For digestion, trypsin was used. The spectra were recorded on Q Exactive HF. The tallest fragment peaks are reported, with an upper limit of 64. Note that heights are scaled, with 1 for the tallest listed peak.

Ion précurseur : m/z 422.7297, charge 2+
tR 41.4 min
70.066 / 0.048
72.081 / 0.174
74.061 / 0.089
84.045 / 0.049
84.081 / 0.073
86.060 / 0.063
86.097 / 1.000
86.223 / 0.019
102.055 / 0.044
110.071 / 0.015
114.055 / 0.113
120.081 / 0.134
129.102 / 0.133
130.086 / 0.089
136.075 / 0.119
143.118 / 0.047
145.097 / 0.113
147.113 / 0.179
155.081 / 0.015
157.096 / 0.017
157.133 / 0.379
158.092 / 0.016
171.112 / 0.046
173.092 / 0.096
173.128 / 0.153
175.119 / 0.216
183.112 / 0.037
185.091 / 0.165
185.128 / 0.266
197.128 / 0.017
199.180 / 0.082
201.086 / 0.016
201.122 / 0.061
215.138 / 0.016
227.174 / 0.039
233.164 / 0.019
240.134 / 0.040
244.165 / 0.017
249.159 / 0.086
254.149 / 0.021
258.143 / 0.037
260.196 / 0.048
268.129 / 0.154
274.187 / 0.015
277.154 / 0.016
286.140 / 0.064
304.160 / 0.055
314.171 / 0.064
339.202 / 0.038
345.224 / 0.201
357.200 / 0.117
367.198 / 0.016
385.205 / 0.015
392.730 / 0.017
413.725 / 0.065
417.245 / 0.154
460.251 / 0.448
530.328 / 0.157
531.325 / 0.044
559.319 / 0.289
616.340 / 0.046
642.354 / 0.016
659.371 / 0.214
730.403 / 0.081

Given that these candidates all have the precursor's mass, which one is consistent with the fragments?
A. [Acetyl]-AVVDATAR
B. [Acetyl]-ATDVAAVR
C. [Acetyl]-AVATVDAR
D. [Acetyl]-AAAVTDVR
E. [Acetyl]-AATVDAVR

Candidate E, [Acetyl]-AATVDAVR. Tally of matched b and y ions: 2 for A, 4 for B, 4 for C, 4 for D and 9 for E.

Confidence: very high
Fragment ions: 175.119 y1, 274.187 y2, 345.224 y3, 460.251 y4, 559.319 y5, 114.055 b1, 185.091 b2, 286.140 b3, 385.205 b4, 158.092 y1-NH3, 642.354 y6-H2O, 357.200 y7-H2O^2, 268.129 b3-H2O, 367.198 b4-H2O, 86.060 a1, 157.096 a2, 258.143 a3, 413.725 parent-H2O^2, 72.081 immonium V, 74.061 immonium T
Probably co-isolated: LAEILER, charge 2, m/z 422.25; its peaks: 185.128 b2, 304.160 y2, 314.171 b3, 417.245 y3, 530.328 y4, 659.371 y5